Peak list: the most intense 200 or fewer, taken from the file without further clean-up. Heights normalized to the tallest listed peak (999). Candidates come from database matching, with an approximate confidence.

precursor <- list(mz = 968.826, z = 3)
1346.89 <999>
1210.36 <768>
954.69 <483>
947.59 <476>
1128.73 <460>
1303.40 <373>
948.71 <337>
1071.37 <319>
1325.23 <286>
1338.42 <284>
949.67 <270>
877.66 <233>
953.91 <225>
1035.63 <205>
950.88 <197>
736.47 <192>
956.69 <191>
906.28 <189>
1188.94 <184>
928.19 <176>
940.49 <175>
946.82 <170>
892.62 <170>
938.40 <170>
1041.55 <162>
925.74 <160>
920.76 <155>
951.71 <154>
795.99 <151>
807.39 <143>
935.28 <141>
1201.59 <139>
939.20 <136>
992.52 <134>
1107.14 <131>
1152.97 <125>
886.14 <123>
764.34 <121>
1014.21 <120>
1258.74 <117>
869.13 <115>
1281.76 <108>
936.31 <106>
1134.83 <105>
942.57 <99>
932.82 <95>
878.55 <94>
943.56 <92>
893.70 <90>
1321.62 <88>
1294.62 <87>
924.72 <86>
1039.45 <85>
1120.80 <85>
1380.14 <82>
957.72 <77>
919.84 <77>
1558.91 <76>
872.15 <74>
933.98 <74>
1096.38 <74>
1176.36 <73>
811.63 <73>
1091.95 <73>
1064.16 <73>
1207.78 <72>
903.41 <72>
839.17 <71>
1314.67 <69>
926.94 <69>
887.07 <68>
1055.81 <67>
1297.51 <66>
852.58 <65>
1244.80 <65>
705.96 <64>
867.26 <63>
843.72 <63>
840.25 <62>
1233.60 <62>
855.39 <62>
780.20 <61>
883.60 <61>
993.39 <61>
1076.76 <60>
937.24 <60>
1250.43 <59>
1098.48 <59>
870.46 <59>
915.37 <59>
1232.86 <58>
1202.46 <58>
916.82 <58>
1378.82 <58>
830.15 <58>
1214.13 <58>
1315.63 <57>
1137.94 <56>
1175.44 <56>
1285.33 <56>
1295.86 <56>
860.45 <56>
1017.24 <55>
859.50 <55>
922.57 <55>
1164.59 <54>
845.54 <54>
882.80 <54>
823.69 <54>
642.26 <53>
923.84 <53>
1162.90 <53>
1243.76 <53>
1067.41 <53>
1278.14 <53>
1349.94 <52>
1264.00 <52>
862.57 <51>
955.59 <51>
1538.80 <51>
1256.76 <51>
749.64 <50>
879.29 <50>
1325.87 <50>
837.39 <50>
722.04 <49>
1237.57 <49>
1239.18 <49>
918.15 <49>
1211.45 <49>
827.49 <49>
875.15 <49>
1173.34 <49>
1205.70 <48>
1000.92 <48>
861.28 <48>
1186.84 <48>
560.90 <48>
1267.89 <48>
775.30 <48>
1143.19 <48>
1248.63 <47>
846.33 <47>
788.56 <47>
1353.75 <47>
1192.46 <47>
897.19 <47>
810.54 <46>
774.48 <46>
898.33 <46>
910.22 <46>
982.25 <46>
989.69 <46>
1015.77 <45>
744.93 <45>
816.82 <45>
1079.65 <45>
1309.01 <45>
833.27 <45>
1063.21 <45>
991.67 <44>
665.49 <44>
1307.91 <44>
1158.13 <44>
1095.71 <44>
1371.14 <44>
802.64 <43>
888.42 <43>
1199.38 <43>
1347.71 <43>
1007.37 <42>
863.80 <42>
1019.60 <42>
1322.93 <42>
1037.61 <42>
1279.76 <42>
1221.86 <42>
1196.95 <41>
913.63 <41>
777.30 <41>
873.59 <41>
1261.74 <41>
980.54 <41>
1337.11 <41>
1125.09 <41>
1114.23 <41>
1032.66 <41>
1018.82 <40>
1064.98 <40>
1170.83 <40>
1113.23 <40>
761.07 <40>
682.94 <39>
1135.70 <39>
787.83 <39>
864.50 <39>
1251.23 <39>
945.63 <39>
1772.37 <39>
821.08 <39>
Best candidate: VISWYDNESGYSNRVVDLAAYIAK(+43.01)K
How sure: 70%
Not ruled out: VISWYDNESGYSNRVVDLAAYIAKK(+43.01), probability 5%
These differ only in where the modification sits.
Identified fragments under the best match:
* 665.49 = y5
* 736.47 = y6
* 807.39 = y7
* 1035.63 = y9
* 1134.83 = y10
* 795.99 = y14++
* 877.66 = y15++
* 906.28 = y16++
* 1014.21 = y18++
* 1071.37 = y19++
* 1128.73 = y20++
* 1210.36 = y21++
* 1303.40 = y22++
* 1346.89 = y23++
* 764.34 = b6
* 1007.37 = b8
* 886.14 = b15++
* 1120.80 = b20++
* 1258.74 = b22++
* 1380.14 = b24++
* 1135.70 = y10 isotope

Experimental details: This one is from Bacillus subtilis subsp. subtilis str. 168. Experimental condition: strain: 168 trp+; material: cells; extract: Lys-C digest; method: LTQ Orbitrap Elite, CID. Precursors were fragmented using CID. The fragment scans are low resolution (about ±0.5 m/z).